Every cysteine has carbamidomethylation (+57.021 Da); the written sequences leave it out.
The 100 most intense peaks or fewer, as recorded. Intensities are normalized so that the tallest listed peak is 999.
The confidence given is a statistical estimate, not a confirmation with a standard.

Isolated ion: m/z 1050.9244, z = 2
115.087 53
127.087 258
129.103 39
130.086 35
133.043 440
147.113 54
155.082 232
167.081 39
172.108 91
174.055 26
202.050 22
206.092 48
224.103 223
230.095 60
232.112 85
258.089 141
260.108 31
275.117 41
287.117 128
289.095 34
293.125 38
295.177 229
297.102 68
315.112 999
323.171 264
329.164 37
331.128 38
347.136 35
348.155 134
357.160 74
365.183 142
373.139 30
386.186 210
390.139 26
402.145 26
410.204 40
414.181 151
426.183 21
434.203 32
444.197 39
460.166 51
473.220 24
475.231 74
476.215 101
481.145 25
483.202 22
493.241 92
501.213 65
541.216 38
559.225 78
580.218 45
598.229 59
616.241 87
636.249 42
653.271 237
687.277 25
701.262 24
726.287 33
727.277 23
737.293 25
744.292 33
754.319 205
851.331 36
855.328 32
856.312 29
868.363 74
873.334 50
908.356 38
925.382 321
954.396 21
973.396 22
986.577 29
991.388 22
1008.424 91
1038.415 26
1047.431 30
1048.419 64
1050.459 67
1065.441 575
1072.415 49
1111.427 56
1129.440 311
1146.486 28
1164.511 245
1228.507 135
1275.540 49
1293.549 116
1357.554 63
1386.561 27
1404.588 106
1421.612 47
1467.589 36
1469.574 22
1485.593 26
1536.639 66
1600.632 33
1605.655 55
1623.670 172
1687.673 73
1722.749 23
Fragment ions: a2 at 127.087 | y1-H2O at 129.103 | y1-NH3 at 130.086 | immonium C(cam) at 133.043 | y1 at 147.113 | b2 at 155.082 | int PC-CO at 230.095 | int CV-CO at 232.112 | int PC at 258.089 | int CV at 260.108 | a3 at 287.117 | int CQ at 289.095 | b3-H2O at 297.102 | b3 at 315.112 | int SDQ at 331.128 | int QW[+31.9898] at 347.136 | y2-NH3 at 348.155 | int PCV at 357.160 | y2 at 365.183 | int DQE at 373.139 | a4 at 386.186 | int TCQ at 390.139 | b4 at 414.181 | int PCVS at 444.197 | int SDQE at 460.166 | a5 at 473.220 | y3-H2O at 475.231 | y3-NH3 at 476.215 | b5-H2O at 483.202 | y3 at 493.241 | b5 at 501.213 | int PCVSD at 559.225 | b6-H2O at 598.229 | b6 at 616.241 | y4-NH3 at 636.249 | y4 at 653.271 | int PCVSDQ at 687.277 | b7-H2O at 726.287 | b7-NH3 at 727.277 | y5-NH3 at 737.293 | b7 at 744.292 | y5 at 754.319 | y6-NH3 at 851.331 | b8-H2O at 855.328 | b8-NH3 at 856.312 | y6 at 868.363 | b8 at 873.334 | y7-NH3 at 908.356 | y7 at 925.382 | b9-H2O at 954.396 | y8-CH4SO at 1008.424 | y9-CH4SO at 1065.441 | y8 at 1072.415 | y9-H2O at 1111.427 | y9 at 1129.440 | y10-CH4SO at 1164.511 | y10 at 1228.507 | y11-CH4SO at 1293.549 | y11 at 1357.554 | y12-CH4SO at 1421.612 | y12-H2O at 1467.589 | y13-CH4SO at 1536.639 | y13 at 1600.632 | y14-CH4SO at 1623.670 | y14 at 1687.673 | y15-CH4SO at 1722.749
Ranking:
  GPCVSDQEVGM[+15.9949]GNTCQW[+31.9898]K 0.90
Modified residues: oxidation on M11 and dioxidation on W17
Theoretical neutral mass: 2099.8347 Da
Error: -0.2 ppm
Explained intensity: 79%
Neutral mass: 2099.834 Da

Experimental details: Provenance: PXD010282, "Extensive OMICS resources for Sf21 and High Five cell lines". Species listed for the study: Spodoptera frugiperda and Trichoplusia ni. Conditions of this sample: strain: Sf21; material: cells; extract: tryptic peptides, high pH reversed-phase prefractionated; method: MaxQuant Andromeda peak list, HCD FTMS. Enzymatic digestion was performed using trypsin. The software merged each recognised isotope cluster into one peak at charge 1.